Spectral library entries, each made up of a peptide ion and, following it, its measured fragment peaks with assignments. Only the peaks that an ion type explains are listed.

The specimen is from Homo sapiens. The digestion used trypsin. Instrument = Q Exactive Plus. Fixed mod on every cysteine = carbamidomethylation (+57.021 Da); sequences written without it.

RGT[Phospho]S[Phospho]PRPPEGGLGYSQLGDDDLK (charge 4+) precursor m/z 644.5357
productMz:129.102; y:12; ion:y1-H2O+,
productMz:130.085; y:6; ion:y1-NH3+,
productMz:136.075; y:68; ion:imm. Y,
productMz:147.113; y:12; ion:y1+,
productMz:214.130; y:12; ion:b2+,
productMz:216.098; y:13; ion:int SQ,
productMz:242.185; y:3; ion:y2-H2O+,
productMz:260.197; y:28; ion:y2+,
productMz:288.082; y:2; ion:int GDD,
productMz:297.166; y:14; ion:b3-H3PO4+,
productMz:324.154; y:2; ion:int PPE,
productMz:375.223; y:7; ion:y3+,
productMz:403.108; y:13; ion:int GDDD,
productMz:408.151; y:6; ion:b6++,
productMz:443.216; y:5; ion:y8-H2O++,
productMz:464.163; y:13; ion:b4-H3PO4+,
productMz:490.250; y:14; ion:y4+,
productMz:569.730; y:4; ion:b9++,
productMz:577.757; y:10; ion:b11-H3PO4++,
productMz:605.281; y:7; ion:y5+,
productMz:626.743; y:36; ion:b11++,
productMz:634.304; y:3; ion:b12-H3PO4++,
productMz:662.298; y:100; ion:y6+,
productMz:662.812; y:27; ion:b13-H3PO4++,
productMz:683.287; y:19; ion:b12++,
productMz:711.798; y:64; ion:b13++,
productMz:717.318; y:13; ion:b6-H3PO4+,
productMz:744.346; y:10; ion:b14-H3PO4++,
productMz:775.381; y:48; ion:y7+,
productMz:815.293; y:24; ion:b6+,
productMz:886.414; y:17; ion:y8-NH3+,
productMz:990.467; y:12; ion:y9+
Confidence: secure